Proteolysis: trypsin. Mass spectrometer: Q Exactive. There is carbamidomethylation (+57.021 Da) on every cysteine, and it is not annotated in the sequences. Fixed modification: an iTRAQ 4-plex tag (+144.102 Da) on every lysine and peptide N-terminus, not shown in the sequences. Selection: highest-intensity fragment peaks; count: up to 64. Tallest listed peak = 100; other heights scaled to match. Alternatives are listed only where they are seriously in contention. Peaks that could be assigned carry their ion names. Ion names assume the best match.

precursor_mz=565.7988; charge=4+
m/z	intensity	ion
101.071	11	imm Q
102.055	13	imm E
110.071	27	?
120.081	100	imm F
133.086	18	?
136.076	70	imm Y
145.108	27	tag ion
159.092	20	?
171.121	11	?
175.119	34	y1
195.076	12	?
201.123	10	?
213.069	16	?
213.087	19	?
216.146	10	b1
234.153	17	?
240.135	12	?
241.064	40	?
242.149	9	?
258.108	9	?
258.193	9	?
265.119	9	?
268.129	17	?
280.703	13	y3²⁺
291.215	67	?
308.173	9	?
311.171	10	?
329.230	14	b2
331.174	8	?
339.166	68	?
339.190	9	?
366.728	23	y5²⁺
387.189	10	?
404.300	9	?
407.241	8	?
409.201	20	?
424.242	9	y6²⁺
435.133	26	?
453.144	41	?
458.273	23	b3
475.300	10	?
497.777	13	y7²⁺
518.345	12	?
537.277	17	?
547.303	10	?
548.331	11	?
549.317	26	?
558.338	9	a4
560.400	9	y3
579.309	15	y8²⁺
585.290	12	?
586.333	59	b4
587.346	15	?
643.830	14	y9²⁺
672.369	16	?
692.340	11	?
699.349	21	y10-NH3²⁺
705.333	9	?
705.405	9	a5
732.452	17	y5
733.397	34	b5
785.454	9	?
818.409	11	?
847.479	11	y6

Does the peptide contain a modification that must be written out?
Yes: deamidation on N13.

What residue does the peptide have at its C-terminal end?
Arginine, R.

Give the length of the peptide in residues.
16 amino acid residues.

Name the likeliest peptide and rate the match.
ALEQFLQEYFDGN[+0.9840]LKR, confident, 98%

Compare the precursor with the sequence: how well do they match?
m/z calculated: 565.8018. Resulting error: -5.2 ppm.

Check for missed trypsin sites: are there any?
Yes; the enzyme missed 1, after K15.